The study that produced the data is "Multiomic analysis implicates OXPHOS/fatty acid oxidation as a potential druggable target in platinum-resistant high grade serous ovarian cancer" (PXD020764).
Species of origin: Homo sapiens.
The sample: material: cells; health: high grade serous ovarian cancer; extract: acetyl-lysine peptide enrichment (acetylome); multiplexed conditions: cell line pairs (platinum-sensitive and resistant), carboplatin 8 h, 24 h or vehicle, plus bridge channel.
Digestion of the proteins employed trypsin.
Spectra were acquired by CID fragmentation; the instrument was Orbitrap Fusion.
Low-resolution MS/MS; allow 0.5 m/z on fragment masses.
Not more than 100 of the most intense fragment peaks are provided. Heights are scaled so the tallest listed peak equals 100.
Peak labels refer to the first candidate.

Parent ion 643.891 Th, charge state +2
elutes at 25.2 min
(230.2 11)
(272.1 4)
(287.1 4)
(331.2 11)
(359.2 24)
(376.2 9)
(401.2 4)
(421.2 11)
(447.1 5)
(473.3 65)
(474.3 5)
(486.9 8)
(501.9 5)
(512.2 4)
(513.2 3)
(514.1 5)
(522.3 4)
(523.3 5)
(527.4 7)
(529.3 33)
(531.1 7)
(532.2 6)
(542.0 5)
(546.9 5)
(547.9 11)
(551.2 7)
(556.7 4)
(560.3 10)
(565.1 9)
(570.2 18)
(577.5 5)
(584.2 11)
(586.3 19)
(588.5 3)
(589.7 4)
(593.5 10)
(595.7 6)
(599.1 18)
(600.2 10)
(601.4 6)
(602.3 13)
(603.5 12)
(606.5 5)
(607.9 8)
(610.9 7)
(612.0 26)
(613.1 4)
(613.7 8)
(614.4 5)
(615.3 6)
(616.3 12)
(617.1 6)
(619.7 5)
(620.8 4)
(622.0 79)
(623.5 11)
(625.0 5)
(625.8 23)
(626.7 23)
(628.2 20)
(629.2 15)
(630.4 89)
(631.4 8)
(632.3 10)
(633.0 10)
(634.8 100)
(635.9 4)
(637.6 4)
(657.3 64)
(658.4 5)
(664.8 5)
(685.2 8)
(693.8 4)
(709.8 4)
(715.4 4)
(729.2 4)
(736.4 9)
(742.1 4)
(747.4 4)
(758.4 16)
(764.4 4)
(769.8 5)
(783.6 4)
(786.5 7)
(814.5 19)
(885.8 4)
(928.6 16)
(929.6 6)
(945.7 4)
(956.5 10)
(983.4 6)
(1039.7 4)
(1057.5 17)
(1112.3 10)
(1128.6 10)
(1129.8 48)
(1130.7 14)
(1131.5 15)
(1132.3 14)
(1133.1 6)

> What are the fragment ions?
376.2,y1
473.3,y2
560.3,y3
657.3,y4
758.4,y5
928.6,y6
359.2,b1
529.3,b2
630.4,b3
814.5,b5
512.2,b2-NH3
331.2,a1
602.3,a3
634.8,prec-H2O++
474.3,y2 isotope
631.4,b3 isotope
658.4,y4 isotope
929.6,y6 isotope

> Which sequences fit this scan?
[TMT6plex]-EK[Acetyl]TPSPK[TMT6plex]
Posterior probability: 0.99

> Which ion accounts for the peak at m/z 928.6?
The ion at m/z 928.6 is y6, corresponding to the last 6 residues (KTPSPK), charge 1+.

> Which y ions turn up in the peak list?
y1, y2, y3, y4, y5 and y6.

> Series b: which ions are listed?
b1, b2, b3 and b5.